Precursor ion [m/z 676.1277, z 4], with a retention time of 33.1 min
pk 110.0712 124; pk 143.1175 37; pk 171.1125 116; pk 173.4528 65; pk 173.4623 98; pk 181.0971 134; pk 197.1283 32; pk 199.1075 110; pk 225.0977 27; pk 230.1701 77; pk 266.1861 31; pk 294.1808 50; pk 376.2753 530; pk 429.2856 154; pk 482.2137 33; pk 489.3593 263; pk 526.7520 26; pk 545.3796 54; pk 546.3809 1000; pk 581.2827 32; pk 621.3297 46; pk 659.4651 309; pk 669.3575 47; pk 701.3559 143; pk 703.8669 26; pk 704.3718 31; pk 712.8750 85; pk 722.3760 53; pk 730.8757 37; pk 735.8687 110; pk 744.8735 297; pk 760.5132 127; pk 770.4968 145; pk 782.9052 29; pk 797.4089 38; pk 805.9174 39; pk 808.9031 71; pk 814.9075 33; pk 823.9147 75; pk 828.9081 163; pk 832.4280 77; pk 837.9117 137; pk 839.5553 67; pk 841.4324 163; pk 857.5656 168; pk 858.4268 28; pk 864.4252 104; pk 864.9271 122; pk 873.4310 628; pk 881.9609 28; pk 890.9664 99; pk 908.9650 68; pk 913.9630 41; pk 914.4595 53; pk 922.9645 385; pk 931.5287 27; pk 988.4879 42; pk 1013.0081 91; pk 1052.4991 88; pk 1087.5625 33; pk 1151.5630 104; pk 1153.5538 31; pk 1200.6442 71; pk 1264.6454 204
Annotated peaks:
376.2753	y(1) +K[+229.1629]
489.3593	y(2) +L
546.3809	y(3) +G
659.4651	y(4) +L
760.5132	y(5) +T
857.5656	y(6) +P
429.2856	y(6)(2+)
621.3297	b(3) +[+229.1629]-M[+15.9949]MI
722.3760	b(4) +T
1052.4991	b(7) +SQD
1151.5630	b(8) +V
1264.6454	b(9) +L
701.3559	b(10)(2+) +H
744.8735	b(11)(2+) +S
837.9117	b(12)(2+) +W
873.4310	b(13)(2+) +A
922.9645	b(14)(2+) +V
839.5553	y(6)-18
704.3718	b(4)-18
1087.5625	b(8)-64
1200.6442	b(9)-64
735.8687	b(11)-18(2+)
828.9081	b(12)-18(2+)
864.4252	b(13)-18(2+)
913.9630	b(14)-18(2+)
914.4595	b(14)-17(2+)
1013.0081	b(16)-18(2+)
143.1175	int AV-28
171.1125	int AV
181.0971	int PT-18
197.1283	int VP
199.1075	int PT
225.0977	int HS
482.2137	int HSWA
110.0712	H immonium
230.1701	tag ion
864.9271	b(13)-18(2+) M+1
Peptide: [+229.1629]-M[+15.9949]MITSQDVLHSWAVPTLGLK[+229.1629] [fair]; or [+229.1629]-MM[+15.9949]ITSQDVLHSWAVPTLGLK[+229.1629] [speculative]
The doubt is over which residue is modified.
From protein: Cytochrome c oxidase subunit 2 (MT-CO2, P00403)
Protein's organism: Homo sapiens

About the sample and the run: Sample organism: Homo sapiens. The sample: material: sperm from semen; clinical group: normal. Enzymatic digestion was performed using trypsin. Fragmentation by HCD; spectra measured on Orbitrap Fusion.